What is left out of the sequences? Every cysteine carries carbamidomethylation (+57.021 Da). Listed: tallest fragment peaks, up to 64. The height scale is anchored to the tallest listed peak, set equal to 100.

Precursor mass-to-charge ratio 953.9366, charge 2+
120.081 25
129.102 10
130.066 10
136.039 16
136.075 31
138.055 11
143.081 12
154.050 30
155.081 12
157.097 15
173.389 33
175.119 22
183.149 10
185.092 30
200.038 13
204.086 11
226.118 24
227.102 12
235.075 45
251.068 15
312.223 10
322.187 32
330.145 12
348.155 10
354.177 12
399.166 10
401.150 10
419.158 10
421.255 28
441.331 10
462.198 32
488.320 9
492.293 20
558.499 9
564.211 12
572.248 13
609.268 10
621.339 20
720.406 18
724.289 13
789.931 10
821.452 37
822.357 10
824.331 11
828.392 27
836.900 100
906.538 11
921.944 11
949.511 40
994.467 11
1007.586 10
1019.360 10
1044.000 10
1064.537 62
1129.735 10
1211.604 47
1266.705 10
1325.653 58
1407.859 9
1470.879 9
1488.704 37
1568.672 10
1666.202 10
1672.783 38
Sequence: SM(+15.99)PSYNFDQTVEAVFR - very strong, 99%
PTMs: oxidation on M2 | Monoisotopic mass: 1905.8567 Da | Precursor mass error: +1.0 ppm | Share of listed intensity explained: 66% | Bonds covered: 13 of 15 | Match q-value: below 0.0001 | Order not fixed by the main ion series: S1-M2, P3-S4
Peak identities:
120.081 25 immonium F
129.102 10 ?
130.066 10 ?
136.039 16 ?
136.075 31 immonium Y
138.055 11 ?
143.081 12 ?
154.050 30 ?
155.081 12 ?
157.097 15 internal PS-CO
173.389 33 ?
175.119 22 y1+
183.149 10 ?
185.092 30 internal PS
200.038 13 ?
204.086 11 ?
226.118 24 ?
227.102 12 ?
235.075 45 b2+
251.068 15 ?
312.223 10 ?
322.187 32 y2+
330.145 12 internal PSY-H2O
348.155 10 internal PSY
354.177 12 ?
399.166 10 ?
401.150 10 b4-H2O+
419.158 10 b4+
421.255 28 y3+
441.331 10 ?
462.198 32 internal PSYN
488.320 9 ?
492.293 20 y4+
558.499 9 ?
564.211 12 b5-H2O+
572.248 13 ?
609.268 10 internal PSYNF
621.339 20 y5+
720.406 18 y6+
724.289 13 internal PSYNFD
789.931 10 ?
821.452 37 y7+
822.357 10 ?
824.331 11 ?
828.392 27 y14-NH3++
836.900 100 y14++
906.538 11 ?
921.944 11 ?
949.511 40 y8+
994.467 11 ?
1007.586 10 ?
1019.360 10 ?
1044.000 10 ?
1064.537 62 y9+
1129.735 10 ?
1211.604 47 y10+
1266.705 10 ?
1325.653 58 y11+
1407.859 9 ?
1470.879 9 ?
1488.704 37 y12+
1568.672 10 b14-NH3+
1666.202 10 ?
1672.783 38 y14+

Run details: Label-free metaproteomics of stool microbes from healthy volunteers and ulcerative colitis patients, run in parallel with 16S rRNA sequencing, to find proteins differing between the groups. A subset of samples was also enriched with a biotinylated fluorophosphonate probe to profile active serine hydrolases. Sample details: organism: human gut microbiota; material: fecal microbes (stool). The protease here was trypsin. Instrument = Orbitrap Fusion; fragmentation = HCD.